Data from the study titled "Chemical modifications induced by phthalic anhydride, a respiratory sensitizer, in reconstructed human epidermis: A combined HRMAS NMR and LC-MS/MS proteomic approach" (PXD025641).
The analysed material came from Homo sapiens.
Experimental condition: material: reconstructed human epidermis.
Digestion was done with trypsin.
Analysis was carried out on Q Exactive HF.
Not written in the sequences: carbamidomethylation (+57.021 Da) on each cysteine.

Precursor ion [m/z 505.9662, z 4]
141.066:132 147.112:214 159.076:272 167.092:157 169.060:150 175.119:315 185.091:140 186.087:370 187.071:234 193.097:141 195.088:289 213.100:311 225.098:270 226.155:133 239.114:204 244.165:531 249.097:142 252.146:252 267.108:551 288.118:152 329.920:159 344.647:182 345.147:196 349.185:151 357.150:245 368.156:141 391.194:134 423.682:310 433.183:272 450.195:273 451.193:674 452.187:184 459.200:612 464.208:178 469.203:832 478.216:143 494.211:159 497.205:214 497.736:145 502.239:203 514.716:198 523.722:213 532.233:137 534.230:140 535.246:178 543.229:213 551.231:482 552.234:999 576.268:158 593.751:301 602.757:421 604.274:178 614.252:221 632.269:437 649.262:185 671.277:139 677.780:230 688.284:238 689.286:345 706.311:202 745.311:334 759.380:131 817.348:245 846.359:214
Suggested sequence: HETTYGQTGEATGHGHSGHG (prob. 0.99)
PTMs: none
Elemental formula: C82H117N29O32
Calculated mass: 2019.8419 Da
Precursor error: -3.1 ppm
Cleavages seen: 16 of 19
Protein: Filaggrin-2 (FLG2, Q5D862)
Location: 1388-1407
Cleavage: one end was not made by the enzyme
Interpreted peaks: {"141.066": "internal TG-H2O", "159.076": "internal TG", "169.060": "internal GE-H2O", "186.087": "internal GQ", "187.071": "internal GE", "195.088": "y2-H2O", "213.100": "y2", "225.098": "internal HS", "239.114": "a2", "249.097": "b2-H2O", "267.108": "b2", "288.118": "internal TGE", "344.647": "y7 2+", "345.147": "b6 2+", "357.150": "y4", "368.156": "b3", "423.682": "y9 2+", "450.195": "y10-H2O 2+", "451.193": "b4-H2O", "459.200": "y10 2+", "469.203": "b4", "494.211": "y5", "514.716": "y11-H2O 2+", "523.722": "y11 2+", "543.229": "y12-H2O 2+", "551.231": "y6", "552.234": "y12 2+", "593.751": "y13-H2O 2+", "602.757": "y13 2+", "604.274": "a5", "614.252": "b5-H2O", "632.269": "b5", "671.277": "b6-H2O", "688.284": "y7", "689.286": "b6", "745.311": "y8", "817.348": "b7", "846.359": "y9"}